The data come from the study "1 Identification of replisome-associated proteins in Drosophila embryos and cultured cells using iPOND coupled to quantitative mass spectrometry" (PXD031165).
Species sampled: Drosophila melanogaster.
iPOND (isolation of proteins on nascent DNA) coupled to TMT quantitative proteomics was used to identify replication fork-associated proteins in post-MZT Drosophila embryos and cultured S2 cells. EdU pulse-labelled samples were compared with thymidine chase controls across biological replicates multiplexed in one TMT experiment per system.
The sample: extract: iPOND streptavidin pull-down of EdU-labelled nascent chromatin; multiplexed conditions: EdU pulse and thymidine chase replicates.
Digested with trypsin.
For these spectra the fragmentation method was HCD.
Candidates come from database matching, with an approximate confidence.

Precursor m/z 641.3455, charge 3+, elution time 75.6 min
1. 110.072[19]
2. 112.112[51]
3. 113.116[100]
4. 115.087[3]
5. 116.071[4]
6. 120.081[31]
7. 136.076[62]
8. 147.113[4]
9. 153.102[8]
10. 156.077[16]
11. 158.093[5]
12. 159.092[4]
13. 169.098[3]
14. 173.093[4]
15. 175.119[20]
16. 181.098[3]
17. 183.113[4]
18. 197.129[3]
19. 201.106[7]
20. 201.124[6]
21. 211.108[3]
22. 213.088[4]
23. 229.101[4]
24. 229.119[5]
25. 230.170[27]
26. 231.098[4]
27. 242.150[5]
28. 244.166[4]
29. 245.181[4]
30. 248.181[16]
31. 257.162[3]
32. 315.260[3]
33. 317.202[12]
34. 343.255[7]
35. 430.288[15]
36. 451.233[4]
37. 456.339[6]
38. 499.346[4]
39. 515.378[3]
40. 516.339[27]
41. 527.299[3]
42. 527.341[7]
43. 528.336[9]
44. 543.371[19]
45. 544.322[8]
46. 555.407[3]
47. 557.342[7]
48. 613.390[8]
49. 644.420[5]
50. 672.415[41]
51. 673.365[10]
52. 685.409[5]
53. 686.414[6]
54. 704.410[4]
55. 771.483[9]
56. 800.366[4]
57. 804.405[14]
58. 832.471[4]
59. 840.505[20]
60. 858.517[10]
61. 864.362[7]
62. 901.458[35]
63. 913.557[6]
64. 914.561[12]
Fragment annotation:
136.076,immonium Y
158.093,y1-17
175.119,y1
230.170,cleaved tag
257.162,y2-17
317.202,b1
430.288,b2
451.233,y8^2+
515.378,a3
527.299,y5-17
543.371,b3
544.322,y5
644.420,a4
672.415,b4
673.365,y6
771.483,b5
804.405,y7
840.505,b6-18
858.517,b6
901.458,y8
Leading candidate: (tmt)-SLLEVSYPMENGVVR - 0.99
Modifications: a TMT 6/10/11-plex tag on the N-terminus
Theoretical neutral mass: 1921.0182 Da
Intensity explained: 42%
Backbone bonds with an ion: 11 of 14
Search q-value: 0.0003
Measured neutral mass: 1921.015 Da
Residues whose order the peaks leave open: N11-V14